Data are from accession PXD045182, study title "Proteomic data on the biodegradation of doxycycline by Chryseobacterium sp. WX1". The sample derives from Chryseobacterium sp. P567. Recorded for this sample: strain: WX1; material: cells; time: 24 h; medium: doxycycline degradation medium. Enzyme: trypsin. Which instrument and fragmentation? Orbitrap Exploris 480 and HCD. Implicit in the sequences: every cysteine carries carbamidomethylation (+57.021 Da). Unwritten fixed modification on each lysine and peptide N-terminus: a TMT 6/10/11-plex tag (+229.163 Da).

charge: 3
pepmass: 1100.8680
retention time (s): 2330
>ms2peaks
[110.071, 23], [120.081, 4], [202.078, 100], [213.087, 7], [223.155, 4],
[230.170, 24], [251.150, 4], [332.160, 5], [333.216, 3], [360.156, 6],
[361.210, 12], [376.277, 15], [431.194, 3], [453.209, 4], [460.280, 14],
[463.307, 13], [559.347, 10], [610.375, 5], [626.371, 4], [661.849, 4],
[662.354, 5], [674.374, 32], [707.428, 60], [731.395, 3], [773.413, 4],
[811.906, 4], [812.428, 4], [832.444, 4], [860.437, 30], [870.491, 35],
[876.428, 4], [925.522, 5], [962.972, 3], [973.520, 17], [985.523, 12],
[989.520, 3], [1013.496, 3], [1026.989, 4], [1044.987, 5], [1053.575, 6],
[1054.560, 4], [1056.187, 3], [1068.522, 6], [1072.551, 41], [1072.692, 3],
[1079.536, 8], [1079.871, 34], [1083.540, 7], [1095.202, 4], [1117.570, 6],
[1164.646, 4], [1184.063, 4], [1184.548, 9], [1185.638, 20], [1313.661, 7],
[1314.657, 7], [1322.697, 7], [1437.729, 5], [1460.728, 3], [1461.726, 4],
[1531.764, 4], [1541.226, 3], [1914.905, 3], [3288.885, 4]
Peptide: MVVDGEIQPDFAMNSDHLSDYPFSK
Match probability: 0.80
Alternative assignments: MVVDGEIQPDFAM[Oxidation]NADHLSDYPFSK (confidence 0.10)
Observed mass: 3299.582 Da
Peak identities (top candidate): 110.071 imm H | 120.081 imm F | 213.087 PD internal | 223.155 y2-H2O++ | 230.170 whole tag | 251.150 HL internal | 332.160 PFS internal | 333.216 a1 | 360.156 PDF internal | 361.210 b1 | 376.277 y1 | 431.194 PDFA internal | 453.209 SDHL internal | 460.280 b2 | 463.307 y2 | 559.347 b3 | 610.375 y3 | 661.849 y9++ | 662.354 y9++ 13C | 674.374 b4 | 707.428 y4 | 731.395 b5 | 832.444 a6 | 860.437 b6 | 870.491 y5 | 973.520 b7 | 985.523 y6 | 1072.551 y7 | 1095.202 p-NH3+++ | 1185.638 y8 | 1313.661 b10 | 1314.657 b10 13C | 1322.697 y9 | 1437.729 y10 | 1460.728 b11 | 1461.726 b11 13C | 1531.764 b12